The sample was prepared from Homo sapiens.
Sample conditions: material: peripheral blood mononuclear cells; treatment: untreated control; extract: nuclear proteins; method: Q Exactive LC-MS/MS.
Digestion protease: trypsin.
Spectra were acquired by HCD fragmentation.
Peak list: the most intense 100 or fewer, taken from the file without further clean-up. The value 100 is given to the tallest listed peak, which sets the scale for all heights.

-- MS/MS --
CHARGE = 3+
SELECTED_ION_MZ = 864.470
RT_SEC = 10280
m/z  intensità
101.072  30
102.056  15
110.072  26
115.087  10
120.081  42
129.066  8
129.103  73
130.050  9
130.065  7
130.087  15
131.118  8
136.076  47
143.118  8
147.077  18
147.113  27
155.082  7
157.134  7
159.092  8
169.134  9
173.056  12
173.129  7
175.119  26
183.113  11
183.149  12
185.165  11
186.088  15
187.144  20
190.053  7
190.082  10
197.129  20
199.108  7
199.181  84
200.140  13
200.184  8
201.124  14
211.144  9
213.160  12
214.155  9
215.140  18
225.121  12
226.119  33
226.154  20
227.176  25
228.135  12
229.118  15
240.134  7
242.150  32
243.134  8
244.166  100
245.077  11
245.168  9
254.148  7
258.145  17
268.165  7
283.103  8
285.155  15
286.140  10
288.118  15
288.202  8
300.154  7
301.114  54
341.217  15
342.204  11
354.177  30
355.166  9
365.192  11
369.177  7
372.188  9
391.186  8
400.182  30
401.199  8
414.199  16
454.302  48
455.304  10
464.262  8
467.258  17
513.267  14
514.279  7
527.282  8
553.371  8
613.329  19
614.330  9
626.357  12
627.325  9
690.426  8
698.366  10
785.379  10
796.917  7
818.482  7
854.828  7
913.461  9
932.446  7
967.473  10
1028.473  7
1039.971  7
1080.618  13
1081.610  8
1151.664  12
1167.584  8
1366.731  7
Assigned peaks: 147.11 -> y1 +K, 244.17 -> y2 +P, 454.30 -> y4 +PI, 553.37 -> y5 +V, 690.43 -> y6 +H, 818.48 -> y7 +Q, 1080.62 -> y9 +YV, 1151.66 -> y10 +A, 1366.73 -> y13 +GSA, 227.18 -> b2 +LI, 342.20 -> b3 +D, 527.28 -> b5 +GQ, 626.36 -> b6 +V, 129.10 -> y1-H2O, 130.09 -> y1-NH3, 226.15 -> y2-H2O, 796.92 -> y15-H2O++, 199.18 -> a2, 285.16 -> internal GQV, 286.14 -> internal IDG, 301.11 -> internal DGQ, 341.22 -> internal QVI, 365.19 -> internal VQH, 400.18 -> internal DGQV, 414.20 -> internal IDGQ, 464.26 -> internal VQHV, 101.07 -> Q immonium, 102.06 -> E immonium, 110.07 -> H immonium, 136.08 -> Y immonium, 200.18 -> a2 M+1, 245.17 -> y2 M+1, 455.30 -> y4 M+1
Putative IDs:
1) LIDGQVIQLEDGSAAYVQHVPIPK picked at isotope +1, 0.90
Share of listed intensity explained: 49% | Bond coverage: 13 of 23 | Observed mass: 2590.388 Da (M+1 peak) | Order not shown by the fragments: G4-Q5, I7-D11, G12-A14, Y16-V17, P21-I22